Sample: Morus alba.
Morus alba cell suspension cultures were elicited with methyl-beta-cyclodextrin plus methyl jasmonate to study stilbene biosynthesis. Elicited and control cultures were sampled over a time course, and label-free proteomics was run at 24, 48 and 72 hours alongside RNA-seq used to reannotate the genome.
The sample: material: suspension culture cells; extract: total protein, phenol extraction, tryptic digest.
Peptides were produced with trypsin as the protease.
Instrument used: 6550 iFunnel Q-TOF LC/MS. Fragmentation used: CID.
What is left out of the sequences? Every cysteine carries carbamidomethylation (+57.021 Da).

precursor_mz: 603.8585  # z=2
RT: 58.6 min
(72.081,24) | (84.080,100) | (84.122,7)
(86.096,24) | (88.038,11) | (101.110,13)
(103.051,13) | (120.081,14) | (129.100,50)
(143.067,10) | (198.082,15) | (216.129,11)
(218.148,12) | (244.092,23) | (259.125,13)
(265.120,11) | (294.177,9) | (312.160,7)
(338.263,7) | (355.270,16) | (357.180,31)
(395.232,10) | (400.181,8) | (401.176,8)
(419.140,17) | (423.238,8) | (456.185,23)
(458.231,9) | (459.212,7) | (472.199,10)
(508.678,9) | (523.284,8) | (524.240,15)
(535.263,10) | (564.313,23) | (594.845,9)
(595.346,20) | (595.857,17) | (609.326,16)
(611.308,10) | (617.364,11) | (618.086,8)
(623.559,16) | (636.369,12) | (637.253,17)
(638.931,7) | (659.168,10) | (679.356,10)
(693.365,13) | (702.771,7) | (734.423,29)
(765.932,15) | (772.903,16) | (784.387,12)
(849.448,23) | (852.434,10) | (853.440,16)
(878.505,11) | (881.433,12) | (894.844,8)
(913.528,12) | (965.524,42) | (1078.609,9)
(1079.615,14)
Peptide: KLLSELGATFK
Confidence: 99%
Close rivals: none in contention
Molecular formula: C56H95N13O16
Error: +0.4 ppm
Intensity explained: 35%
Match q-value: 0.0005
Protein match: Glutaredoxin (L484_020532, W9SBA6)
Assigned peaks: 84.080 immonium K-NH3, 86.096 immonium L/I, 120.081 immonium F, 129.100 y1-H2O, 294.177 y2, 355.270 b3, 395.232 y3, 523.284 y5, 594.845 precursor-H2O²⁺, 595.346 precursor-NH3²⁺, 636.369 y6, 852.434 y8, 913.528 b9, 965.524 y9, 1078.609 y10